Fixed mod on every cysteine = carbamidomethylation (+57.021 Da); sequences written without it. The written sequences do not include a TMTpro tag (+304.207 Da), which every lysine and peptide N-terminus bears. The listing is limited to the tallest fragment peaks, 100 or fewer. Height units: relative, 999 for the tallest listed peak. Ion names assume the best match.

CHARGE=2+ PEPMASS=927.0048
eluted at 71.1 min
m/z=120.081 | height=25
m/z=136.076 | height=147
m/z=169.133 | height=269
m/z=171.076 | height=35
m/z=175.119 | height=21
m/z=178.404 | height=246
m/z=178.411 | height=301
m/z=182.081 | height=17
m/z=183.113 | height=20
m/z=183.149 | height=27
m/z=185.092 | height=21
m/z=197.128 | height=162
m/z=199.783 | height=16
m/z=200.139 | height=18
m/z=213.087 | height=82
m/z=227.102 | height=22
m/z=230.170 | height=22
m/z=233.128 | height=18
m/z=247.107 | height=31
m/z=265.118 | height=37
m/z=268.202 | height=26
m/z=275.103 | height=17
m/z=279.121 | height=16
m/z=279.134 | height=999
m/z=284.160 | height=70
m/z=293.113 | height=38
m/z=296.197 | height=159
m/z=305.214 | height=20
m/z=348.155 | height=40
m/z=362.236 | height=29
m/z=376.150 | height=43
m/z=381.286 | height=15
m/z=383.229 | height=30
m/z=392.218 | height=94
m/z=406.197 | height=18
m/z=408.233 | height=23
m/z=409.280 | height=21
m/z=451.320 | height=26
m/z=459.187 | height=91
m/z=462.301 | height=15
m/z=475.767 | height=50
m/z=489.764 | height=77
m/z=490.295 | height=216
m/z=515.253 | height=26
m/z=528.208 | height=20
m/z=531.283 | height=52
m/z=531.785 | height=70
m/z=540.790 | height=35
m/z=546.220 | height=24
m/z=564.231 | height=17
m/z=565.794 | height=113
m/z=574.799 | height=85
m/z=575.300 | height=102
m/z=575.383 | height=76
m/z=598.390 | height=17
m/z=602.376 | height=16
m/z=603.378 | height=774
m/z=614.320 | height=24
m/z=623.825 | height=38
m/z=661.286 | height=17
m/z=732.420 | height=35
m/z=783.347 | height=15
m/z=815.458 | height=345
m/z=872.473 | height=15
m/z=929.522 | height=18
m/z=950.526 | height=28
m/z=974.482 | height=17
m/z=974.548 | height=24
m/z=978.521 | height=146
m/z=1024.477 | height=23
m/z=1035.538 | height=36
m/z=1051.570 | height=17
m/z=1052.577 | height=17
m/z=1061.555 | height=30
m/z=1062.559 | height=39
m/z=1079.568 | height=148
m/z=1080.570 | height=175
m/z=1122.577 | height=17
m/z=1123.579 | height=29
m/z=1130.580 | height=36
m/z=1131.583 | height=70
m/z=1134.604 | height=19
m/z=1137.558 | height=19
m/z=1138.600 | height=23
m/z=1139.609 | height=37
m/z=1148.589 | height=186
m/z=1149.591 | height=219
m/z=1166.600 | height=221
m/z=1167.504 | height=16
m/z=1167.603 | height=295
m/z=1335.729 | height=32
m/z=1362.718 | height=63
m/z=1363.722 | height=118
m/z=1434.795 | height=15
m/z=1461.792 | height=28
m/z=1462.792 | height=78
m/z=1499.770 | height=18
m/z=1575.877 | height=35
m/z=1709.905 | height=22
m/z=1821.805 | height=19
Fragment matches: 182.081 y1, 279.134 y2, 392.218 y3, 1363.722 y12, 362.236 b1, 490.295 b2, 603.378 b3, 815.458 b5, 978.521 b6, 1079.568 b7, 1166.600 b8, 1362.718 b10, 1461.792 b11, 1061.555 b7-18, 1148.589 b8-18, 462.301 a2, 575.383 a3, 950.526 a6, 1051.570 a7, 1138.600 a8, 169.133 int PV-28, 185.092 int SP, 197.128 int PV, 213.087 int PD, 247.107 int YT-18, 265.118 int YT, 284.160 int SPV, 296.197 int PVV, 376.150 int PDY, 383.229 int SPVV, 409.280 int PVVL, 564.231 int PDYTS, 661.286 int PDYTSP, 136.076 imm. Y, 305.214 intact tag, 1052.577 a7+i, 1062.559 b7-18+i, 1080.570 b7+i, 1149.591 b8-18+i, 1167.603 b8+i
Interpretation: GQLPDYTSPVVLPY 99%
Mods: only the fixed ones | Formula: C81[13C]7H134N16[15N]2O25 | Monoisotopic mass: 1851.9943 Da | Precursor error: +0.4 ppm | Matched intensity: 69% | Bond coverage: 11 of 13 | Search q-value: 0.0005 | Organism: Homo sapiens | Peptide ends: one end was not made by the enzyme

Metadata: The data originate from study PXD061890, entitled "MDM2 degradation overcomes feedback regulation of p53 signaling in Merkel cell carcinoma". The sample was sourced from Homo sapiens. Proteins were cut into peptides with trypsin. For these measurements the instrument was Orbitrap Fusion Lumos and fragmentation was done by HCD.